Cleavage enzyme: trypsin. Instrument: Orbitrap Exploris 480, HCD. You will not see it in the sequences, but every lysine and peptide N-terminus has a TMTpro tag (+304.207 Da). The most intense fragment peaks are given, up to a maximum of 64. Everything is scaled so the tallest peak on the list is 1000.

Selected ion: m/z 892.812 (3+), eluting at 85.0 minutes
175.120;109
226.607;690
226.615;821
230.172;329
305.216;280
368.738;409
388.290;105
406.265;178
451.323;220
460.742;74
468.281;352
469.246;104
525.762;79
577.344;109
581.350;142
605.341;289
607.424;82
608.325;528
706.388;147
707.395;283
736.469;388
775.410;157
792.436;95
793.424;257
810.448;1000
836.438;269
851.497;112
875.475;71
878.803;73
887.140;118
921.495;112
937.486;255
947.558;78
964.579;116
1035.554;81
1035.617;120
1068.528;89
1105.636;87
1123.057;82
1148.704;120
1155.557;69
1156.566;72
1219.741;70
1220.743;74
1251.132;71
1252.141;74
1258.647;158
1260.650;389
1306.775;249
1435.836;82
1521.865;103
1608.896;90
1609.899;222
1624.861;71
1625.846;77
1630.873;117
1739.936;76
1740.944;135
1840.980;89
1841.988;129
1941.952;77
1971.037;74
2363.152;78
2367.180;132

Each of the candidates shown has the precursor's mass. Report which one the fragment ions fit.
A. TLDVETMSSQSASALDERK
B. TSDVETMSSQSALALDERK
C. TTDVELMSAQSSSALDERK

B, TSDVETMSSQSALALDERK.

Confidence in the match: confident, 99%
Explained peaks: 305.216: whole tag; 368.738: y3 2+; 406.265: b1; 451.323: y1; 607.424: y2; 608.325: b3; 707.395: b4; 736.469: y3; 836.438: b5; 851.497: y4; 887.140: precursor-NH3 3+; 937.486: b6; 947.558: y5-NH3; 964.579: y5; 1035.617: y6; 1068.528: b7; 1148.704: y7; 1155.557: b8; 1156.566: b8 isotope; 1219.741: y8; 1220.743: y8 isotope; 1306.775: y9; 1521.865: y11; 1608.896: y12; 1739.936: y13; 1740.944: y13 isotope; 1840.980: y14; 1841.988: y14 isotope